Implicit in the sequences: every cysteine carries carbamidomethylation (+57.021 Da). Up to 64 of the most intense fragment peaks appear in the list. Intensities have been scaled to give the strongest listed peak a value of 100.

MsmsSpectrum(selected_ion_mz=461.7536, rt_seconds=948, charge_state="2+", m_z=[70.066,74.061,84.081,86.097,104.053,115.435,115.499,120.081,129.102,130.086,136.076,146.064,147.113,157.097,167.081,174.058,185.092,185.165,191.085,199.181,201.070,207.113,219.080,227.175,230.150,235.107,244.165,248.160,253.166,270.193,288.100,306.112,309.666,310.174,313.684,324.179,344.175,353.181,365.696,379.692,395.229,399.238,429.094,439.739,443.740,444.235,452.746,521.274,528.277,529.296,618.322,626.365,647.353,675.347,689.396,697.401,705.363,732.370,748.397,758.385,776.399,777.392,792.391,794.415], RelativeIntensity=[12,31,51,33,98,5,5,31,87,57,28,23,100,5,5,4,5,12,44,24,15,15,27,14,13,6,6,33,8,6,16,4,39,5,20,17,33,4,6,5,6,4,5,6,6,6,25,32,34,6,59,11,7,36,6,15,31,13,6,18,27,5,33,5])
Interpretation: RLETFEK 30%
Measured neutral mass: 921.493 Da
Annotation:
- y1, 147.113
- b2, 270.193
- b3, 399.238
- b5, 647.353
- b5++, 324.179
- b6, 776.399
- y1-H2O, 129.102
- y1-NH3, 130.086
- y6-H2O, 748.397
- b2-NH3, 253.166
- b6-H2O, 758.385
- b6-H2O++, 379.692
- precursor-H2O++, 452.746
- T immonium, 74.061
- K-NH3 immonium, 84.081
- L/I immonium, 86.097
- F immonium, 120.081

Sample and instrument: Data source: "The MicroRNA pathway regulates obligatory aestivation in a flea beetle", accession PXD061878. Material from Psylliodes chrysocephalus was analysed. Experimental condition: material: whole body, adult females (pool of 4). The enzyme used for digestion was trypsin. Acquired on Q Exactive with HCD.